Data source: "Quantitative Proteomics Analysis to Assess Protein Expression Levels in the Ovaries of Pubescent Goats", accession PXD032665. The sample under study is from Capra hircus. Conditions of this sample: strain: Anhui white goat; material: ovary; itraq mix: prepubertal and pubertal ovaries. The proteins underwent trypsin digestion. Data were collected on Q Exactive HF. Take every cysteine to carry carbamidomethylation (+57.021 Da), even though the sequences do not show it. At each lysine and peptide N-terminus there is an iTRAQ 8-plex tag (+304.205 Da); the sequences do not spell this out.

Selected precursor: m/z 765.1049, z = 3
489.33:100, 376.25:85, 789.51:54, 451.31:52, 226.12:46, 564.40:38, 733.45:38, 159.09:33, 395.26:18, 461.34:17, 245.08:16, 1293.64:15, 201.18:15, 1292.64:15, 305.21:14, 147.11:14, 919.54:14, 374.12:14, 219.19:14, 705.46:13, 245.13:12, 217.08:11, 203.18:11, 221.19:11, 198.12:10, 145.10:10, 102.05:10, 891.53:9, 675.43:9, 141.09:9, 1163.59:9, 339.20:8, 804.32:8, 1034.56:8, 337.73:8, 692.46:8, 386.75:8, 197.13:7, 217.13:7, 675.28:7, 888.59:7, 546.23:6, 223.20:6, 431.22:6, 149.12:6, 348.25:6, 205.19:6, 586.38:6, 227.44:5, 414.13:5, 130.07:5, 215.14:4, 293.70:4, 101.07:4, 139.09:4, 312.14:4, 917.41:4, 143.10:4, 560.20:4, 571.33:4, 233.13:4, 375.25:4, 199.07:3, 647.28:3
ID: ALPFWN[Deamidated]EEIVPQIK
Probability: 99%
Theoretical neutral mass: 2292.2979 Da
Mass error: -2.2 ppm
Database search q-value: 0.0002
Measured neutral mass: 2292.293 Da
Stretches of unproven order: none
Ions assigned:
489.33:100 b(2), 376.25:85 b(1), 789.51:54 y(4), 451.31:52 y(1), 226.12:46 int PQ, 564.40:38 y(2), 733.45:38 b(4), 159.09:33 imm. W, 395.26:18 y(4)²⁺, 461.34:17 a(2), 245.08:16 none, 1293.64:15 b(8) 13C, 201.18:15 none, 1292.64:15 b(8), 305.21:14 intact tag, 147.11:14 none, 919.54:14 b(5), 374.12:14 int N[Deamidated]EE, 219.19:14 none, 705.46:13 a(4), 245.13:12 int PF, 217.08:11 none, 203.18:11 none, 221.19:11 none, 198.12:10 int PQ-CO, 145.10:10 none, 102.05:10 imm. E, 891.53:9 a(5), 675.43:9 y(3)-NH3, 141.09:9 none, 1163.59:9 b(7), 339.20:8 none, 804.32:8 int PFWN[Deamidated]EE, 1034.56:8 b(6), 337.73:8 none, 692.46:8 y(3), 386.75:8 y(4)-NH3²⁺, 197.13:7 int VP, 217.13:7 int PF-CO, 675.28:7 int PFWN[Deamidated]E, 888.59:7 y(5), 546.23:6 int PFWN[Deamidated], 223.20:6 none, 431.22:6 none, 149.12:6 none, 348.25:6 a(1), 205.19:6 none, 586.38:6 b(3), 227.44:5 none, 414.13:5 none, 130.07:5 none, 215.14:4 none, 293.70:4 none, 101.07:4 imm. Q, 139.09:4 none, 312.14:4 none, 917.41:4 none, 143.10:4 none, 560.20:4 int WN[Deamidated]EE, 571.33:4 none, 233.13:4 none, 375.25:4 none, 199.07:3 none, 647.28:3 none